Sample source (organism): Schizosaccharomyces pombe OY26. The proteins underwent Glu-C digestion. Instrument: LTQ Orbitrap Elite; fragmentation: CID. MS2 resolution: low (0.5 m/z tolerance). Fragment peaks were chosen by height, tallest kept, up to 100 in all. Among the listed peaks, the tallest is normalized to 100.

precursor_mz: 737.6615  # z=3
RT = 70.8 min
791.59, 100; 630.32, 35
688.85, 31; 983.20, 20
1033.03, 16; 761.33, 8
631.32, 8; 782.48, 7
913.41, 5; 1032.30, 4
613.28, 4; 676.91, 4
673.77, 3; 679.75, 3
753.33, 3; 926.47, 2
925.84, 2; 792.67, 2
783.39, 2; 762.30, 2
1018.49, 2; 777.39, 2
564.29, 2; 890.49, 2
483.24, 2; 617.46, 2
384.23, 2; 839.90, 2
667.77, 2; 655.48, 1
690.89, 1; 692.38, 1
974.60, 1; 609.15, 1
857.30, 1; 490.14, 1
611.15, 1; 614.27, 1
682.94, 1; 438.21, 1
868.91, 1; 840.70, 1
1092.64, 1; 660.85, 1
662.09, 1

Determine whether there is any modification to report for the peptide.
Modifications to report: none.

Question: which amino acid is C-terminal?
Glutamate, E.

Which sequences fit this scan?
1. LTHPDPNDSDKMVMPGDNVE 99%

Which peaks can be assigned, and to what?
613.28 (y6-NH3), 614.27 (y6-NH3 isotope), 630.32 (y6), 631.32 (y6 isotope), 688.85 (b19^3), 761.33 (y7), 762.30 (y7 isotope), 782.48 (b14-H2O^2), 791.59 (b14^2), 925.84 (b17^2), 983.20 (b18^2)

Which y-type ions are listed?
y6 and y7.

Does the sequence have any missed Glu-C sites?
Missed cleavages: none.

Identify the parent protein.
Elongation factor Tu, mitochondrial (tuf1, Q9Y700), residues 384 to 403.